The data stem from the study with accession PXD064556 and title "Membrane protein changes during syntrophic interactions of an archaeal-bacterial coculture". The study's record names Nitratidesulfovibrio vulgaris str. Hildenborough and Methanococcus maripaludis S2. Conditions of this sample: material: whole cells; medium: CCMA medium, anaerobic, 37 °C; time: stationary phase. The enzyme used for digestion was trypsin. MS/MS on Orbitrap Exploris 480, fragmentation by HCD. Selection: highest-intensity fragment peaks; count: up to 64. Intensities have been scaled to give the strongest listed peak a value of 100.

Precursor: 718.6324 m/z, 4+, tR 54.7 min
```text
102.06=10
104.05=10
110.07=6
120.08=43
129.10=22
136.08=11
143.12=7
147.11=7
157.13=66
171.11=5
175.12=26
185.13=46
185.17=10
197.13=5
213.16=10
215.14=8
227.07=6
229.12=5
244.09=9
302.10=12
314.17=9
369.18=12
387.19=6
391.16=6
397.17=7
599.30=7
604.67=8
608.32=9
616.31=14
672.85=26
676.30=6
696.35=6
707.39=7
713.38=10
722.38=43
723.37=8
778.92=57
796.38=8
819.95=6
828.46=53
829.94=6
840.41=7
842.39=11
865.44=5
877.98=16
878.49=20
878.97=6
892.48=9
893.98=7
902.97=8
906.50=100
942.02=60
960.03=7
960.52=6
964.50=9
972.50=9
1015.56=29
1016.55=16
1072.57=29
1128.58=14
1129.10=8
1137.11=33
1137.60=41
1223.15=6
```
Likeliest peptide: ALEDGIENFAGVVLVISHDRWFLDR (prob. 0.99)
Modified residues: none
Chemical formula: C131H199N35O38
Precursor mass error: +10.1 ppm
Cleavages seen: 15 of 24
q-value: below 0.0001
Protein match: Energy-dependent translational throttle protein EttA (ettA, Q728L7)
Residues: 487-511
Protein's organism: Nitratidesulfovibrio vulgaris
Ions assigned: imm E (102.06) | imm H (110.07) | imm F (120.08) | int. GI-CO (143.12) | a(2) (157.13) | int. GI (171.11) | y(1) (175.12) | b(2) (185.13) | int. VL-CO (185.17) | int. VL (213.16) | int. LD (229.12) | int. EN (244.09) | int. EDG (302.10) | b(3) (314.17) | int. ENF (391.16) | b(6) (599.30) | y(15)+++ (604.67) | y(9)++ (616.31) | y(10)++ (672.85) | y(11)-H2O++ (713.38) | y(11)++ (722.38) | y(12)++ (778.92) | y(13)-NH3++ (819.95) | y(13)++ (828.46) | b(8) (842.39) | y(14)++ (877.98) | y(14)++ 13C (878.49) | y(6) (892.48) | y(15)++ (906.50) | y(16)++ (942.02) | y(17)++ (1015.56) | y(18)++ (1072.57) | y(19)-NH3++ (1128.58) | y(19)++ (1137.11)